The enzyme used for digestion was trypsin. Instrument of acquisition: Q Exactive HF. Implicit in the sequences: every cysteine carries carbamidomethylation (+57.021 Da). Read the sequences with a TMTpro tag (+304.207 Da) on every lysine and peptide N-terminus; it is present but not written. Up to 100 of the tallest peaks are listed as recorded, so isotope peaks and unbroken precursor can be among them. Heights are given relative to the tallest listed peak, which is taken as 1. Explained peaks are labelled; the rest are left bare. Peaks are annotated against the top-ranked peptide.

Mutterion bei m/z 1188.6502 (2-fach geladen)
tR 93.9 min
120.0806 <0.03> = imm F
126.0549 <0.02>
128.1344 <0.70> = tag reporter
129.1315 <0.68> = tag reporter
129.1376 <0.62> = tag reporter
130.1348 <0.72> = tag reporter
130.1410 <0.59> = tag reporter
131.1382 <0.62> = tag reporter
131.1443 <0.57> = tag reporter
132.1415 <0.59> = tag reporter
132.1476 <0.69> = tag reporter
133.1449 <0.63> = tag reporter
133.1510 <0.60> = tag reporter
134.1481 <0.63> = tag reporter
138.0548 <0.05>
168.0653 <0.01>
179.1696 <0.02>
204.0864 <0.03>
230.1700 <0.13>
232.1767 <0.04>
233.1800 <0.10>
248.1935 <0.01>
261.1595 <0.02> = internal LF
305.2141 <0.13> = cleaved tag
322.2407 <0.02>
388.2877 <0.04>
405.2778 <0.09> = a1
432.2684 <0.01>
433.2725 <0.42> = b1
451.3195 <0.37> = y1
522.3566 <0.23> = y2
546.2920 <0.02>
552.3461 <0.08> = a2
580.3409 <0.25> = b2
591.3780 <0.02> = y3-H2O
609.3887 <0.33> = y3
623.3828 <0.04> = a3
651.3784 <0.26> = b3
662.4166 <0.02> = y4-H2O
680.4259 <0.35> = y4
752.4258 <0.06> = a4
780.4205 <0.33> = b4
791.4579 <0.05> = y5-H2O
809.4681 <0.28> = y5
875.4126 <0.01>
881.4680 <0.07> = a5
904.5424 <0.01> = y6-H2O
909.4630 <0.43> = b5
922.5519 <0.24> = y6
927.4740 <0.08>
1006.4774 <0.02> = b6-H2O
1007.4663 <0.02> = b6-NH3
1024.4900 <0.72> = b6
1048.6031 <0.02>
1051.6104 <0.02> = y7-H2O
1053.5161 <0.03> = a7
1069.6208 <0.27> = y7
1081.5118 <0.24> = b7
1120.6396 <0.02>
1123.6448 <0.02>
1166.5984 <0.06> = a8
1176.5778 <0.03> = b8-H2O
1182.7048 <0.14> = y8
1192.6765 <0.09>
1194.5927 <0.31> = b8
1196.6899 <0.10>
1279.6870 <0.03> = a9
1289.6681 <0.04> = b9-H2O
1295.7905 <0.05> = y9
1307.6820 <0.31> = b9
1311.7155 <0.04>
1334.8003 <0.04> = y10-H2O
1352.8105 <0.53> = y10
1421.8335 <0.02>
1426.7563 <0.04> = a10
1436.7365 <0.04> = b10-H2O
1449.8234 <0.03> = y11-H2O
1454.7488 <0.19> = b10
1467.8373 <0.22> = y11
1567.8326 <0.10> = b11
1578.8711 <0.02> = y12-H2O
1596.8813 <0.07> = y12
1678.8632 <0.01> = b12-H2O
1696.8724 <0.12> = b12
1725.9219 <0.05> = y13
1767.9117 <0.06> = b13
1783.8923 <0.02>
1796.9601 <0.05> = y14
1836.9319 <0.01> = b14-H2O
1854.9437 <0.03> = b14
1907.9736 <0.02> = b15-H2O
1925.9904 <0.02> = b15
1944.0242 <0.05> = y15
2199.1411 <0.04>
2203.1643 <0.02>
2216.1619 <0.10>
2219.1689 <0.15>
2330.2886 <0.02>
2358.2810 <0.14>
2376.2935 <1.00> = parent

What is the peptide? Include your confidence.
QFAEEN[Deamidated]GLLFLEASAK
Assignment confidence: 99%

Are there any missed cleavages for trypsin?
It has none.

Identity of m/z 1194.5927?
m/z 1194.5927 represents b8, namely the first 8 residues (QFAEENGL), charge 1+.